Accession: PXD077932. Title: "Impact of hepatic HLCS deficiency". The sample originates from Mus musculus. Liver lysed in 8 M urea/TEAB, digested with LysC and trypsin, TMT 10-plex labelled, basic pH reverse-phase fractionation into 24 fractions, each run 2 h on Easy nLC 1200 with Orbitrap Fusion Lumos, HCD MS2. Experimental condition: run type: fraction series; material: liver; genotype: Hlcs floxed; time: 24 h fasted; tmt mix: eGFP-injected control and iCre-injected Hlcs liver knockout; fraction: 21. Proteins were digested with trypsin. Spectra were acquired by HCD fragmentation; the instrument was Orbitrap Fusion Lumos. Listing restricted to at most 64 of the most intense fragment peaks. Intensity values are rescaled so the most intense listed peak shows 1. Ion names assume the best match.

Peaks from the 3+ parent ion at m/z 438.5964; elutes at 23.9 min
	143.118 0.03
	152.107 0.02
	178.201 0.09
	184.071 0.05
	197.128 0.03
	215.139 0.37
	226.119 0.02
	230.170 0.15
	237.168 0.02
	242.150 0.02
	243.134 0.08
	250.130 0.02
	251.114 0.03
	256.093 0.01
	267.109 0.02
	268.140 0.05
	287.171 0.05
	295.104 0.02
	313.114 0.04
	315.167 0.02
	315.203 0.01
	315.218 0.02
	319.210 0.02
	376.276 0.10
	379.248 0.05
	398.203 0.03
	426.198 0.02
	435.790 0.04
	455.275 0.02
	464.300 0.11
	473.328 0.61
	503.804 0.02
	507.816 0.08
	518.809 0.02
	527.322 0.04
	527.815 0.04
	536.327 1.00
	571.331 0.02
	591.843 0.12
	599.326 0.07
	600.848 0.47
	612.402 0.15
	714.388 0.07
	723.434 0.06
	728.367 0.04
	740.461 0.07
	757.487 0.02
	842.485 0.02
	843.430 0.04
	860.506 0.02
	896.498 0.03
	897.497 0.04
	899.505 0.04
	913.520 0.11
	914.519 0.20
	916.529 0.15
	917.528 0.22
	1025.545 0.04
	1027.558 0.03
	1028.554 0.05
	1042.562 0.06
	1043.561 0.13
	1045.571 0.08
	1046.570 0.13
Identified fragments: a2 = 215.139, cleaved tag = 230.170, y2 2+ = 237.168, int. LQ = 242.150, b2 = 243.134, int. GSGL = 315.167, y3 2+ = 315.218, y1 = 376.276, y4 2+ = 379.248, b5-H2O = 426.198, y5 2+ = 435.790, int. GLQR = 455.275, y6 2+ = 464.300, y2 = 473.328, y7 2+ = 507.816, y8-H2O 2+ = 527.322, y8-NH3 2+ = 527.815, y8 2+ = 536.327, y9-H2O 2+ = 591.843, y9 2+ = 600.848, y3-NH3 = 612.402, y4-NH3 = 740.461, y4 = 757.487
Proposed peptides:
- LEGSGLQRPK(tmt) (0.99)
Modified residues: a TMT 6/10/11-plex tag on K10
Monoisotopic mass: 1312.7666 Da
Error: +0.6 ppm
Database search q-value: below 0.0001
From protein: Protein-glutamine gamma-glutamyltransferase K (Tgm1, Q9JLF6)
Position in protein: 727-736
Observed mass: 1312.767 Da